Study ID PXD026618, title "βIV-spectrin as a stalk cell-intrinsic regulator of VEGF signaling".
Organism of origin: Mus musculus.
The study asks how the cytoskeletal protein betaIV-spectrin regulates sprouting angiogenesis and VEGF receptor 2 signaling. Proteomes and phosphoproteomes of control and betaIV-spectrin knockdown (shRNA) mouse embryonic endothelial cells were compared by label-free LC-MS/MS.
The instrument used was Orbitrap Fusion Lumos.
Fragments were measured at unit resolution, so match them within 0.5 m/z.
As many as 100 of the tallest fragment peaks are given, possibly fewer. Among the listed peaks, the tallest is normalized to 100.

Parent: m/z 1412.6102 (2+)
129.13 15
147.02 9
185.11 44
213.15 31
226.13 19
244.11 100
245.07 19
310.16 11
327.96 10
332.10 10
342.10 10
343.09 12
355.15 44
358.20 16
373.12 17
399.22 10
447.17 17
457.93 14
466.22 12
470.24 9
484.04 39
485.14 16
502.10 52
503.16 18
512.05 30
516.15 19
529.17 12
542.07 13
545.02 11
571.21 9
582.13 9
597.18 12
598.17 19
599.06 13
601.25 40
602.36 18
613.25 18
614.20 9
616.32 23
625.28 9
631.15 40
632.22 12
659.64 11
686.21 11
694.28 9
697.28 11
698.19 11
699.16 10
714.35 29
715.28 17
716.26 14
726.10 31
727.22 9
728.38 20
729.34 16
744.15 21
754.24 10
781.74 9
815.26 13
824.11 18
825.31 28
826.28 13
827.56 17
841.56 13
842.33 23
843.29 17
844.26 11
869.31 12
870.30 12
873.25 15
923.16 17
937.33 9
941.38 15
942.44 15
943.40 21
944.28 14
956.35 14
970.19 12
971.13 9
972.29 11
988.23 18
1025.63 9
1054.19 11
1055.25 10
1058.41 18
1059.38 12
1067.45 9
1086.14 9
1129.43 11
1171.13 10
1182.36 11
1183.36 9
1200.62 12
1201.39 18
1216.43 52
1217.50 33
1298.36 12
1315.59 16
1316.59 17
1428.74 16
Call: VIFS[Phospho]DDS[Phospho]DLEDLVSADTQLVEEPK
Conf.: 98%
PTMs: phosphorylation on S4 and phosphorylation on S7
Molecular formula: C115H184N26O52P2
Monoisotopic mass: 2823.2028 Da
Error: +1.1 ppm
Matched intensity: 41%
Organism: Mus musculus
Order taken from the database: V1-I2, F3-D11
Peak assignments:
m/z 147.02: y1
m/z 185.11: a2
m/z 213.15: b2
m/z 226.13: y2-H2O
m/z 244.11: y2
m/z 332.10: a3
m/z 342.10: b3-H2O
m/z 355.15: y3-H2O
m/z 373.12: y3
m/z 502.10: y4
m/z 503.16: y4 13C
m/z 601.25: y5
m/z 602.36: y5 13C
m/z 697.28: y6-NH3
m/z 714.35: y6
m/z 715.28: y6 13C
m/z 842.33: y7
m/z 943.40: y8
m/z 944.28: y8 13C
m/z 1058.41: y9
m/z 1059.38: y9 13C
m/z 1129.43: y10
m/z 1216.43: y11
m/z 1217.50: y11 13C
m/z 1298.36: b11-H3PO4
m/z 1315.59: y12
m/z 1316.59: y12 13C
m/z 1428.74: y13